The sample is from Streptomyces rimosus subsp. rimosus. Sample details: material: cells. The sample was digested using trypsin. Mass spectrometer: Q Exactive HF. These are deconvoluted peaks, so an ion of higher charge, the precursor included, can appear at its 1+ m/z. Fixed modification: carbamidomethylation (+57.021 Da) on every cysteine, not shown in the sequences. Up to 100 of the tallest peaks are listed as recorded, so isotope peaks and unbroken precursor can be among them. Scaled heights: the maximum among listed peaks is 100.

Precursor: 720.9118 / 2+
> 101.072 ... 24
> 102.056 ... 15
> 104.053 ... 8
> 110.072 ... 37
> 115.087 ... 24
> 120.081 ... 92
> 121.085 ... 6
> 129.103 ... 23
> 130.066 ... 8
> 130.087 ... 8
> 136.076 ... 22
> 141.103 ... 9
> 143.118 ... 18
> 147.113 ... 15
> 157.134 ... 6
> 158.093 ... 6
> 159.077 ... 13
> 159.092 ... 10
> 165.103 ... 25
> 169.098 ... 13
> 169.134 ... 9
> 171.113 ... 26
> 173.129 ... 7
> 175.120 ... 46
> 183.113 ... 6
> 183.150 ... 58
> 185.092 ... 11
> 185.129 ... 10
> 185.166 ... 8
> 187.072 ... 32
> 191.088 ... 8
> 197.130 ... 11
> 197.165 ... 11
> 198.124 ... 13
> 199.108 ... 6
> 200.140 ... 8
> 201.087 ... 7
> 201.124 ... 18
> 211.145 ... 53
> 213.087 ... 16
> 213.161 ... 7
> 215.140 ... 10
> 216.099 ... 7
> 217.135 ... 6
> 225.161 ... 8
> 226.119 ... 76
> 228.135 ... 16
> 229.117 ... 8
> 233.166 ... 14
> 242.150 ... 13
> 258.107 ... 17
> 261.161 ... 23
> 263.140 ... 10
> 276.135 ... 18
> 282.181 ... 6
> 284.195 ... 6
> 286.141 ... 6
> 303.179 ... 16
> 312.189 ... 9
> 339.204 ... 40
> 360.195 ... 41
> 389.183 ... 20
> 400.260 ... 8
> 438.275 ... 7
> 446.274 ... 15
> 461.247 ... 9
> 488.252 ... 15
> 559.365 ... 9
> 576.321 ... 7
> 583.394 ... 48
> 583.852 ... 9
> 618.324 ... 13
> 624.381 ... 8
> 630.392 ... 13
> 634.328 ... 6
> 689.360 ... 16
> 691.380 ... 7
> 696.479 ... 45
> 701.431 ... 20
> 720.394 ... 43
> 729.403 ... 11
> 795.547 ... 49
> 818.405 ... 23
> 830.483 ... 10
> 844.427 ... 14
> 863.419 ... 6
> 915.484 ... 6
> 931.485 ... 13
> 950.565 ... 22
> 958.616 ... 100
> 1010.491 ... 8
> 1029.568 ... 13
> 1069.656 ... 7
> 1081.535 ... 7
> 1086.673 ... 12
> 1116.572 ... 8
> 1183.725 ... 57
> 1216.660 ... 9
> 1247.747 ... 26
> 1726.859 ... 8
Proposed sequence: DAAPQYVLPLVVR
Match confidence: near certain, 99%
Modified residues: none
Molecular formula: C67H109N17O18
Mass error: -3.2 ppm
Intensity explained: 28%
Backbone bonds with an ion: 8 of 12
Source protein: peptidyl-tRNA hydrolase (SRIMR7_08650, A0ABY3YW45)
Order not shown by the fragments: D1-A2, P9-V12
Annotation:
101.072 imm Q
136.076 imm Y
158.093 y1-NH3
159.077 a2
175.120 y1
187.072 b2
258.107 b3
389.183 int. PQY
488.252 int. PQYV
583.394 y5
583.852 y10-NH3(2+)
696.479 y6
795.547 y7
958.616 y8
1086.673 y9
1183.725 y10